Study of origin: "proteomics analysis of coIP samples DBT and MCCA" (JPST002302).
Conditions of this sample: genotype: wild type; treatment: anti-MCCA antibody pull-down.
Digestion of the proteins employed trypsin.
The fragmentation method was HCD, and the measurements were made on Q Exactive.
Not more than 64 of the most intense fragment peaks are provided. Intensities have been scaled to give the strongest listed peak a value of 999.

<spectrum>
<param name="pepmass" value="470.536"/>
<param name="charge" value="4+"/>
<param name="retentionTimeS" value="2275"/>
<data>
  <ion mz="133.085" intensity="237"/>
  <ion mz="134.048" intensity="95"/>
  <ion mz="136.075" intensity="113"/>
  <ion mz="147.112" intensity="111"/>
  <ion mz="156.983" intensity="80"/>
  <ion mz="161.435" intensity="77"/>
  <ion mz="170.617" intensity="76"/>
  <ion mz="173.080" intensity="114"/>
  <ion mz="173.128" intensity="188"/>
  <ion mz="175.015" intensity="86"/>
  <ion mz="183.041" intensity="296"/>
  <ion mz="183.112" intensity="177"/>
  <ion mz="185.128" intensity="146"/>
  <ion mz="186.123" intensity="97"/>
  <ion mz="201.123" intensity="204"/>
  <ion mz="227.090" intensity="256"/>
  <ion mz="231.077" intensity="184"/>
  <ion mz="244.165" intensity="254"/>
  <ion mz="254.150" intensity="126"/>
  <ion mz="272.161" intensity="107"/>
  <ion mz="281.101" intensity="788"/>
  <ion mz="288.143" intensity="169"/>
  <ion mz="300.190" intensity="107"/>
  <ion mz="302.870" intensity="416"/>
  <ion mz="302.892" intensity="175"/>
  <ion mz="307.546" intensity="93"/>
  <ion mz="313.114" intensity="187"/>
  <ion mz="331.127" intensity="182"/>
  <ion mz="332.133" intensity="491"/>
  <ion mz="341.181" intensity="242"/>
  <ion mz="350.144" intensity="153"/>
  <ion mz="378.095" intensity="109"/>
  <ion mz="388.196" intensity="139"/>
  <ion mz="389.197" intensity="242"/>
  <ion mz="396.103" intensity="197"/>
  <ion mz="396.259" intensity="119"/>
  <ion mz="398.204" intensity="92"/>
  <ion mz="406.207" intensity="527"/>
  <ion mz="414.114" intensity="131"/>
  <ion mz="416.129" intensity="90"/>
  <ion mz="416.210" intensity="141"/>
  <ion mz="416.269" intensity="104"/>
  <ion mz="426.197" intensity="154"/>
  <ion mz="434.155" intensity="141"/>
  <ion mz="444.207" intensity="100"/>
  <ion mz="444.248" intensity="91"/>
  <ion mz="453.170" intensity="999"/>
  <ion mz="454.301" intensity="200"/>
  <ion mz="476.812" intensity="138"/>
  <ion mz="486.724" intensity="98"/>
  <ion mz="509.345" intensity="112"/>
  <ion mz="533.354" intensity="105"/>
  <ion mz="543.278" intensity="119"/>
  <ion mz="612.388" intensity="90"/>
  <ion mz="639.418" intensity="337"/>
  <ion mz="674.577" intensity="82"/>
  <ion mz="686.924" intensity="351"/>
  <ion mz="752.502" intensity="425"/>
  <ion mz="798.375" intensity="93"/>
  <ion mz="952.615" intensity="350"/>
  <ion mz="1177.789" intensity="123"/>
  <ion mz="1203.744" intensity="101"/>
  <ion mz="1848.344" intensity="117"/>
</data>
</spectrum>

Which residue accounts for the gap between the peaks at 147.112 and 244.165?
Peak-to-peak difference 97.053; matches proline (P), residue mass 97.053.

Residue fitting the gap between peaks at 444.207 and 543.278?
With a residue mass of 99.068, valine (V) matches the gap of 99.071.

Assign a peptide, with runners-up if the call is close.
AGDSIVLSAISILGKPLPK - 99%

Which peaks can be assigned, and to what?
y7	752.502
y9	952.615
y6	639.418
y2	244.165
y4	454.301
b4-H2O	313.114
b4	331.127
b5-H2O	426.197
a5	416.210
y9^2	476.812
int. LSA-H2O	254.150
int. LGKP	396.259
b6	543.278
y1	147.112
int. SIV	300.190
int. LSA	272.161
y10^2	533.354
b5	444.207
y12^2	612.388
y3-NH3^2	170.617

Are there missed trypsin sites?
Count: 0.